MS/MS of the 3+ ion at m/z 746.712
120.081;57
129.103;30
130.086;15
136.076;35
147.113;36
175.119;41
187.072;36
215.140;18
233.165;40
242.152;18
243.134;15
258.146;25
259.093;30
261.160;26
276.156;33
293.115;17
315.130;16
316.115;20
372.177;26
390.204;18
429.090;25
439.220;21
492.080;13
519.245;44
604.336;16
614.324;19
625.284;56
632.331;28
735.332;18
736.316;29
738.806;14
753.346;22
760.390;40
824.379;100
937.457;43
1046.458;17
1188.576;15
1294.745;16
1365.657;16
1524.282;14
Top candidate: FLEEIQLGEELLAQGEYEK
Match confidence: almost certain
Lower-ranked matches: nothing close
Explained intensity: 87%
Bonds covered: 14 of 18
Protein match: Mitochondrial import receptor subunit TOM20 homolog (TOMM20, Q15388)
Location: 70-88
Organism: Homo sapiens
Measured neutral mass: 2237.114 Da
Order not shown by the fragments: F1-L2, G8-E10, G15-E16
Peak assignments: 120.081 -> imm. F, 129.103 -> y1-18, 130.086 -> y1-17, 136.076 -> imm. Y, 147.113 -> y1, 187.072 -> int GE, 215.140 -> int LE-28, 233.165 -> a2, 242.152 -> int IQ, 243.134 -> int LE, 258.146 -> y2-18, 259.093 -> int EE, 261.160 -> b2, 276.156 -> y2, 293.115 -> int EY, 315.130 -> int QGE, 316.115 -> int GEE, 372.177 -> int LEE, 390.204 -> b3, 439.220 -> y3, 519.245 -> b4, 604.336 -> a5, 614.324 -> b5-18, 625.284 -> y5, 632.331 -> b5, 735.332 -> y6-18, 736.316 -> y6-17, 753.346 -> y6, 760.390 -> b6, 824.379 -> y7, 937.457 -> y8, 1188.576 -> b10, 1365.657 -> y12

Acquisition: Derived from Homo sapiens. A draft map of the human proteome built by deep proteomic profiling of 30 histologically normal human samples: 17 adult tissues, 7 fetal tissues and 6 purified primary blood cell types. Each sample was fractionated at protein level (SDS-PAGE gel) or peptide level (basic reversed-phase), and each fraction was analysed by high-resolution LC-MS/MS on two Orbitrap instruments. Experimental condition: clinical group: histologically normal; time: adult; material: esophagus; extract: basic reversed-phase peptide fractionation; method: basic reversed-phase fractionation, LTQ Orbitrap Elite; fraction: 21. The peptide ions were fragmented by HCD.